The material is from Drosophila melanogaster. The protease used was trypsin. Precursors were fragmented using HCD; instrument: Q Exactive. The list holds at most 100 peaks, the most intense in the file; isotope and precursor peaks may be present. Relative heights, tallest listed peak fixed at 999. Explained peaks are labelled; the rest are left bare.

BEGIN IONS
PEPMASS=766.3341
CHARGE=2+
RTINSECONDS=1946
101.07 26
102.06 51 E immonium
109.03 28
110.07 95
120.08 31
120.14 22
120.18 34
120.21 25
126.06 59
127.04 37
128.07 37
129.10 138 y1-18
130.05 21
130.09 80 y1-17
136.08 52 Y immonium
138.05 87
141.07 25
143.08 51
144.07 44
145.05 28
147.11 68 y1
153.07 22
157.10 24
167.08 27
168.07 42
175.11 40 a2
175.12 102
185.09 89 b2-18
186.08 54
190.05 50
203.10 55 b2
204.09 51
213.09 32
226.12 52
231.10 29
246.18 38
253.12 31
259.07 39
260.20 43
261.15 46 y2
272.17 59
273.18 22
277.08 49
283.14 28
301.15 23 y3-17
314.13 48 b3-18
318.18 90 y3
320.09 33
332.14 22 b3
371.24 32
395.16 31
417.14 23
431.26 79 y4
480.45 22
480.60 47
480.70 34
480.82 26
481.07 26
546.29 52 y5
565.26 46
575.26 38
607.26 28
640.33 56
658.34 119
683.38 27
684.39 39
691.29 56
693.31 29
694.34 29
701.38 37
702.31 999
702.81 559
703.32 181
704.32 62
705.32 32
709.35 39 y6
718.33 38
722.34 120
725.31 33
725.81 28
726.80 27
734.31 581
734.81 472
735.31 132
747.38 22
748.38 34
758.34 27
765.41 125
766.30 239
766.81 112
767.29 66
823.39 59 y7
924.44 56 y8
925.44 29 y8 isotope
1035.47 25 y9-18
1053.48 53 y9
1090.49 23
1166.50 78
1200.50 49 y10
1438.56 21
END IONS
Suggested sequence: TTEM[Oxidation]ETNYDLGNK
Confidence: secure, 99%
Molecular formula: C62H98N16O27S
Monoisotopic mass: 1530.6508 Da
Precursor error: +1.9 ppm
Explained intensity: 17%
Cleavages seen: 11 of 12
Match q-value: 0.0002
Organism: Drosophila melanogaster
Observed mass: 1530.654 Da